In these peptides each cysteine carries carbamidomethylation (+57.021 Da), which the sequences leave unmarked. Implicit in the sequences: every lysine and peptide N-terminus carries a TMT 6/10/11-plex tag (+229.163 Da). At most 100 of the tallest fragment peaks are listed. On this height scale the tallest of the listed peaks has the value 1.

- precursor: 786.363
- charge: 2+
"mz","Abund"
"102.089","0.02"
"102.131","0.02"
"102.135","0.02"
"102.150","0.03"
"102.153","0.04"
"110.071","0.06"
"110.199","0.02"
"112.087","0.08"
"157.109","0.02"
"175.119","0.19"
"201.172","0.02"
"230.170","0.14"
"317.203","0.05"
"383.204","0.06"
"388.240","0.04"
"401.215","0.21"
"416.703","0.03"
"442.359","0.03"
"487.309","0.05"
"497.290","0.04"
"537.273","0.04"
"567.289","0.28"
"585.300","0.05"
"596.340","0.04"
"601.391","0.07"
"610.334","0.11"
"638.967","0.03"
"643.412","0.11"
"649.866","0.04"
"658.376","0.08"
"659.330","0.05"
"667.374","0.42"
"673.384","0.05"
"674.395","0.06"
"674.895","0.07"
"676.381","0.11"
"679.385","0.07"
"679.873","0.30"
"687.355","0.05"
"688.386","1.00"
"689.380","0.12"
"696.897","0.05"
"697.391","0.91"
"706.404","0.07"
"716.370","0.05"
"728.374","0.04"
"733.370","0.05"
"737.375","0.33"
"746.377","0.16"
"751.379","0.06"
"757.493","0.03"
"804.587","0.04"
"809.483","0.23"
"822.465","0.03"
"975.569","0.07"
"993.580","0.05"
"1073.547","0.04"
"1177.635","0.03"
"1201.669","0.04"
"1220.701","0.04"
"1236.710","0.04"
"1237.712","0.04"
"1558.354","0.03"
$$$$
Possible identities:
#1 SAVRPS(+79.97)PS(+79.97)PER [very high, 99%]
Theoretical neutral mass: 1570.7109 Da
Backbone bonds with an ion: 6 of 10
Protein: Serine/arginine repetitive matrix 2 (Srrm2, A0A8I6A2Y2)
Taxon: Rattus norvegicus
Neutral mass: 1570.711 Da
Stretches of unproven order: P5-S8, P9-E10
Marked peaks: 112.087 -> imm(R-17), 157.109 -> y1-18, 175.119 -> y1, 230.170 -> intact tag, 317.203 -> b1, 383.204 -> y3-18, 388.240 -> b2, 401.215 -> y3, 487.309 -> b3, 537.273 -> b8-98^2+, 567.289 -> y5-98, 643.412 -> b4, 737.375 -> p-98^2+, 809.483 -> b6-98

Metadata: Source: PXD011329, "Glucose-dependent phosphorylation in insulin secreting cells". The sample derives from Rattus norvegicus. Experimental condition: strain: INS-1E; material: cell lysate; medium: Krebs-Ringer bicarbonate HEPES buffer; extract: TiO2 phosphopeptide-enriched; multiplexed conditions: high glucose 16.7 mM and low glucose 2.5 mM at 5, 30 and 60 min. Protein digestion was performed with trypsin. Run on LTQ Orbitrap Elite.